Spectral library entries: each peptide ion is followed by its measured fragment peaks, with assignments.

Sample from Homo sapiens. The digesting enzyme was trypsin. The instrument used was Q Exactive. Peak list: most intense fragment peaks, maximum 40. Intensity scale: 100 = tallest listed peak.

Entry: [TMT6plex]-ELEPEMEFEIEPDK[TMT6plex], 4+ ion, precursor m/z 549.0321
120.080	82	Imm-F
136.075	14	?
151.079	5	?
175.118	6	?
176.159	7	?
185.091	5	?
193.089	7	?
199.106	8	internal EP-CO
215.139	5	?
227.101	19	internal EP
230.169	47	tag ion
231.112	11	?
233.094	7	internal EM-CO
236.091	8	?
248.180	8	?
249.122	10	internal EF-CO
259.107	6	internal EF-H2O
261.089	19	internal EM
277.117	16	internal EF
294.680	22	y(3)++
308.193	6	?
331.217	9	a(1)
359.211	53	b(1)
376.274	80	y(1)
444.301	6	a(2)
472.295	36	b(2)
487.183	9	internal EPEM
489.358	5	?
491.300	54	y(2)
573.341	23	a(3)
588.352	63	y(3)
601.336	100	b(3)
699.385	8	y(4)-H2O
799.436	12	a(5)
827.432	42	b(5)
916.181	5	?
945.635	5	?
958.476	13	b(6)
1087.513	16	b(7)
1212.616	5	?
Chance of being right: 0.99

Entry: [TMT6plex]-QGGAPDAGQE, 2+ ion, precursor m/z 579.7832
148.060	9	y(1)
169.060	8	?
175.156	5	?
176.159	9	?
184.097	26	?
185.091	5	internal PD-CO
186.087	14	internal GQ
187.071	4	internal DA
188.159	8	?
211.108	5	?
213.087	47	internal PD
230.170	42	tag ion
238.118	10	?
241.081	17	?
247.128	20	?
258.108	19	y(2)-H2O
259.092	28	y(2)-NH3
270.108	4	?
281.076	5	?
284.124	13	internal APD
298.103	6	?
299.087	6	?
316.114	10	y(3)-NH3
330.233	11	a(1)
339.234	8	?
358.228	20	b(1)
367.228	32	?
410.270	4	?
415.249	14	b(2)
438.265	30	?
444.276	8	a(3)
472.271	58	b(3)
515.313	58	a(4)
537.334	14	?
543.308	100	b(4)
624.366	5	?
683.403	6	?
755.387	92	b(6)
826.423	10	b(7)
883.442	5	b(8)
Chance of being right: 0.99

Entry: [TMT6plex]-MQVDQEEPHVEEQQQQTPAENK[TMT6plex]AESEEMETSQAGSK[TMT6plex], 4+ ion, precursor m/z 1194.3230
110.071	30	Imm-H
166.061	8	?
176.159	9	?
188.159	13	?
207.124	46	internal PH-CO
230.170	71	tag ion
235.118	49	internal PH
240.097	15	?
241.081	7	?
333.215	9	a(1)
334.187	8	internal PHV
361.209	24	b(1)
369.140	7	?
376.275	17	y(1)
463.231	11	internal EPHV
463.307	14	y(2)
489.268	35	b(2)
520.328	39	y(3)
588.336	24	b(3)
591.365	30	y(4)
648.315	21	?
662.311	34	b(9)++
697.850	7	?
702.399	7	y(5)-NH3
703.362	70	b(4)
712.352	8	?
719.424	8	y(5)
776.367	13	b(11)++
806.455	12	y(6)
831.419	24	b(5)
840.891	10	b(12)++
905.422	8	?
907.502	14	y(7)
932.464	8	a(6)
960.464	35	b(6)
1061.511	16	a(7)
1089.506	100	b(7)
1186.567	7	b(8)
1241.108	11	y(19)++
1323.624	9	b(9)
Chance of being right: 0.99

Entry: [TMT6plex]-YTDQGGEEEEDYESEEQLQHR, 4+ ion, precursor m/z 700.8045
110.071	100	Imm-H
136.076	71	Imm-Y
175.119	64	y(1)
187.071	18	internal GE
195.077	13	?
199.071	14	internal TD-H2O
213.087	14	?
217.082	16	internal TD
225.098	19	?
230.170	59	tag ion
231.097	14	internal EE-CO
241.082	44	internal EE-H2O
245.076	13	internal ED
251.103	22	?
259.092	16	internal EE
288.203	16	?
312.177	15	y(2)
365.238	14	a(1)
376.275	17	?
393.233	29	b(1)
431.244	28	?
440.236	23	y(3)
476.270	17	b(2)-H2O
494.281	20	b(2)
553.320	18	y(4)
593.310	15	?
609.307	100	b(3)
626.333	36	?
643.323	86	?
681.377	20	y(5)
737.364	20	b(4)
740.379	13	?
791.376	13	?
794.385	14	b(5)
810.418	19	y(6)
811.450	28	?
839.445	40	?
851.406	19	b(6)
1026.493	42	y(8)
1155.534	15	y(9)
Chance of being right: 0.99

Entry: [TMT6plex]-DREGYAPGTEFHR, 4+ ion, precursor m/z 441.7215
110.071	94	Imm-H
112.087	11	Imm-R-NH3
115.086	11	?
116.070	11	?
120.081	65	Imm-F
136.075	58	Imm-Y
156.592	11	y(2)++
158.092	23	y(1)-NH3
175.119	100	y(1)
208.096	13	?
211.009	21	?
213.004	18	?
230.170	41	tag ion
238.118	11	?
252.145	11	?
285.134	19	internal FH
295.151	15	y(2)-NH3
312.178	35	y(2)
344.184	19	b(4)++
345.196	12	b(1)
376.275	34	?
411.718	80	?
425.715	37	b(5)++
447.236	86	?
459.245	46	y(3)
461.234	43	b(6)++
472.296	16	?
476.236	17	?
509.760	13	b(7)++
538.271	22	b(8)++
539.329	15	?
570.275	14	y(4)-H2O
588.287	21	y(4)
670.333	28	b(4)-NH3
746.355	11	y(6)
822.428	11	a(5)
833.396	16	b(5)-NH3
850.422	17	b(5)
893.465	14	?
904.434	12	b(6)-NH3
Chance of being right: 0.99